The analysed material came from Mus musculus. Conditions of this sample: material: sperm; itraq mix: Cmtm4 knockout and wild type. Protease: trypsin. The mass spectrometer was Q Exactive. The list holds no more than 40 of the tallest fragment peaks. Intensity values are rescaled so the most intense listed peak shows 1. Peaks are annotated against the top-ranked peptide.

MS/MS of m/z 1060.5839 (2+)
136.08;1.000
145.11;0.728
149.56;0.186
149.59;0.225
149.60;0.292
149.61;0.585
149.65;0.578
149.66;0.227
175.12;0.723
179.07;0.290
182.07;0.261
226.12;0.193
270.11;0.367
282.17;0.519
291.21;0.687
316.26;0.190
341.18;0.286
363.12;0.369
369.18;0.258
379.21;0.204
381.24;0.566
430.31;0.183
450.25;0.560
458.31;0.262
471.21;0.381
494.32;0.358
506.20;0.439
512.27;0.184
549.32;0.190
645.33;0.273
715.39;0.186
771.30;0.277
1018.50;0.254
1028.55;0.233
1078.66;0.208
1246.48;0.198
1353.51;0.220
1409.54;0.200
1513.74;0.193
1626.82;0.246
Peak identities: 145.11 [tag ion], 175.12 [y1], 381.24 [b2], 282.17 [b1], 494.32 [b3], 1626.82 [y14], 1028.55 [y9], 1513.74 [y13], 715.39 [y6]
Likeliest peptide: [iTRAQ4plex]-HVLLQEEVAELQGQVQR, 0.90
PTMs: an iTRAQ 4-plex tag on the N-terminus
Calculated mass: 2119.1508 Da
Mass error: +1.2 ppm
Matched intensity: 27%
Measured neutral mass: 2119.153 Da